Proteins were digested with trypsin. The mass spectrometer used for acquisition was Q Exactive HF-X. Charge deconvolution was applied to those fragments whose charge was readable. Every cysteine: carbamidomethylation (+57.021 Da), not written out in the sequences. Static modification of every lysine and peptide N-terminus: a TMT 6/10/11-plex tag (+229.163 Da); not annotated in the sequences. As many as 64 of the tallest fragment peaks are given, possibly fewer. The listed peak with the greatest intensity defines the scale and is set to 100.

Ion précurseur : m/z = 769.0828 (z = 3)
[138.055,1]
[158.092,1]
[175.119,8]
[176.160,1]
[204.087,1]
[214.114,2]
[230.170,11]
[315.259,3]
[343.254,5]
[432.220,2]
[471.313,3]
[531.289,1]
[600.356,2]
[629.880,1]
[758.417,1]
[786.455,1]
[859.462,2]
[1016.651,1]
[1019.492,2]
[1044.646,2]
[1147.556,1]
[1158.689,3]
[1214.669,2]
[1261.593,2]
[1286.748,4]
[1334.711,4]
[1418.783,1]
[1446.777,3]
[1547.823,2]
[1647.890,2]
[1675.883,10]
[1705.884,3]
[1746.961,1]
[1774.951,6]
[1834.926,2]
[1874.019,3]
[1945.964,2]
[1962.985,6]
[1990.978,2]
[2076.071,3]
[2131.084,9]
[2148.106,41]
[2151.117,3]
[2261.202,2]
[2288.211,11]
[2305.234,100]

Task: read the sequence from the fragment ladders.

At charge 3+, a precursor m/z of 769.0828 gives a neutral mass of 2304.227 Da.

The y ions, taken from the C-terminus, build up from water plus a proton (19.018):
y1 175.119: +156.101 = R
y3 432.220: +257.101 = a mass that would fit A + W, or C(+57.02) + P, or E + Q
y4 531.289: +99.069 = V
y6 758.417: +227.128 = a mass that would fit A + R, or L/I + N, or Q + V
y7 859.462: +101.045 = T
y8 1019.492: +160.030 = C(+57.02)
y9 1147.556: +128.064 = Q
y10 1261.593: +114.037 = N
y12 1705.884: +444.291 = a mass that would fit K(+229.16) + S
y13 1834.926: +129.042 = E
y14 1962.985: +128.059 = Q
From the last y ion to the intact peptide (MH+): 342.25 = L/I with the terminal +229.16

The b series goes from the N-terminus, and its starting value is a proton (1.007):
b1 343.254: +342.247 = L/I with the terminal +229.16
b2 471.313: +128.059 = Q
b3 600.356: +129.043 = E
b5 1044.646: +444.290 = a mass that would fit K(+229.16) + S
b6 1158.689: +114.043 = N
b7 1286.748: +128.059 = Q
b8 1446.777: +160.029 = C(+57.02)
b9 1547.823: +101.046 = T
b10 1675.883: +128.060 = Q
b11 1774.951: +99.068 = V
b12 1874.019: +99.068 = V
Remaining mass between the last b ion and MH+ - H2O: 413.20 = a gap of unknown composition

Putting the steps together: LQE(444.290 Da)NQCTQVV(257.101 Da)R. This is not a full sequence. L = Leu or Ile.

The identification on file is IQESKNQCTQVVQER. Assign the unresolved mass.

444.290 Da is SK(tmt), whose residues add up to 444.290.
257.101 Da is QE, whose residues add up to 257.101.
Its calculated mass is 2304.226 Da, and the precursor gives 2304.227.

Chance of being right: 99%
Marked peaks:
175.119,y_1
432.220,y_3
531.289,y_4
758.417,y_6
859.462,y_7
1019.492,y_8
1147.556,y_9
1261.593,y_10
1705.884,y_12
1834.926,y_13
1962.985,y_14
343.254,b_1
471.313,b_2
600.356,b_3
1044.646,b_5
1158.689,b_6
1286.748,b_7
1446.777,b_8
1547.823,b_9
1675.883,b_10
1774.951,b_11
1874.019,b_12
158.092,y_1-NH3
1945.964,y_14-NH3
315.259,a_1
1016.651,a_5
1418.783,a_8
1647.890,a_10
1746.961,a_11
2305.234,precursor
230.170,cleaved tag